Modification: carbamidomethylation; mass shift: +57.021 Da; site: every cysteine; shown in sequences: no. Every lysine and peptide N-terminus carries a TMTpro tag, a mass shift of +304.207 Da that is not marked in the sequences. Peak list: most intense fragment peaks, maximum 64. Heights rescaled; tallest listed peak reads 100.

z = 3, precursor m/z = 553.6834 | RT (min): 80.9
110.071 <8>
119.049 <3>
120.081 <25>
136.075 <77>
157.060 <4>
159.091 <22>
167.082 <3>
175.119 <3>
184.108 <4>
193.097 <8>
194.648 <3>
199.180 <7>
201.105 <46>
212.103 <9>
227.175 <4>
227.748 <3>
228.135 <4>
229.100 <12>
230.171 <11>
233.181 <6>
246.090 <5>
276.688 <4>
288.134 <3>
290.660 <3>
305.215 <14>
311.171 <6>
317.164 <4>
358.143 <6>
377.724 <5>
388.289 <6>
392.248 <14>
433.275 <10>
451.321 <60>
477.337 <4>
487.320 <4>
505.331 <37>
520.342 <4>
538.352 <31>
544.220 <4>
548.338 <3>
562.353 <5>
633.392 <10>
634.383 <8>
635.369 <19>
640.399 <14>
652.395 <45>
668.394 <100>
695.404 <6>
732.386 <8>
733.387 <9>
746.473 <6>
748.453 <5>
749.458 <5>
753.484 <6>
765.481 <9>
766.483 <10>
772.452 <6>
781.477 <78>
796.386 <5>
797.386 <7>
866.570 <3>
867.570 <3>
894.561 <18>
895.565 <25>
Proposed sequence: SLYLLINSK
Reliability: 0.99
PTMs: only the fixed ones
Elemental formula: C65[13C]14H133N13[15N]4O20
Calculated mass: 1658.0264 Da
Error: +1.2 ppm
Explained intensity: 63%
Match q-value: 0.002
Organism: Homo sapiens
Observed mass: 1658.028 Da
Stretches of unproven order: none
Marked peaks:
ion	m/z
y1	451.32
y2	538.35
y3	652.40
y4	765.48
b1	392.25
b2	505.33
b3	668.39
b4	781.48
b5	894.56
y2-H2O	520.34
y3-H2O	634.38
y3-NH3	635.37
y4-NH3	748.45
b2-H2O	487.32
a2	477.34
a3	640.40
a4	753.48
a5	866.57
internal-LL-CO	199.18
internal-LL	227.18
internal-IN	228.14
imm Y	136.08
whole tag	305.22
a5 13C	867.57

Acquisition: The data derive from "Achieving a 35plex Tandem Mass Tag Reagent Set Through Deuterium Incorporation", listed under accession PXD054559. The sample originates from Homo sapiens. Recorded for this sample: material: cells. Protease: trypsin. Spectra were acquired by HCD fragmentation.